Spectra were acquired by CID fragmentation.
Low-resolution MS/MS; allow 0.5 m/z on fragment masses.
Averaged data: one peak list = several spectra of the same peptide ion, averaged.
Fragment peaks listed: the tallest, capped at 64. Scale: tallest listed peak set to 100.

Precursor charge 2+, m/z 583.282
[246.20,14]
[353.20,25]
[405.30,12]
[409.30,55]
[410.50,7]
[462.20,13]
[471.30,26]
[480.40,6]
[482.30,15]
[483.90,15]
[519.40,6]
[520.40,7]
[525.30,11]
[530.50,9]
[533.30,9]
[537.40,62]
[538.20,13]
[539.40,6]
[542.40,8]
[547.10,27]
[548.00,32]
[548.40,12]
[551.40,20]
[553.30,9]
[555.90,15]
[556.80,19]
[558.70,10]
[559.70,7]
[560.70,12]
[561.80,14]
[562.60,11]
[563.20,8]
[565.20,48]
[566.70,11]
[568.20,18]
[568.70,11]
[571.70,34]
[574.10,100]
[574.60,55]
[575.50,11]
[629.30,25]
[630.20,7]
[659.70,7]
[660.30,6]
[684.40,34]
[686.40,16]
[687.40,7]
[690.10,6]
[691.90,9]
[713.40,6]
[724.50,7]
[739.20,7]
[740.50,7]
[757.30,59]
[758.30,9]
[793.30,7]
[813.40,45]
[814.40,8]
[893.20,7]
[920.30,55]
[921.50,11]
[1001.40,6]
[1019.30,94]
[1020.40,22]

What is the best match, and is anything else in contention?
Q[-17.0265]IQEM[+15.9949]GAYVK
Conf.: near certain, 99%

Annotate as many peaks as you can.
574.10 -> precursor-18^2, 537.40 -> y5, 757.30 -> b7, 920.30 -> b8, 409.30 -> y3, 813.40 -> y7, 684.40 -> y6, 471.30 -> y8^2, 629.30 -> b5, 353.20 -> b3, 686.40 -> b6, 482.30 -> b4, 246.20 -> y2, 462.20 -> y4-18 or y8-18^2, 758.30 -> b7 isotope, 814.40 -> y7 isotope, 687.40 -> b6 isotope, 520.40 -> y5-17, 630.20 -> b5 isotope, 1001.40 -> b9-18, 480.40 -> y4

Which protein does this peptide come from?
Eukaryotic translation initiation factor 2 subunit alpha (tif211, P56286), residues 26 to 35.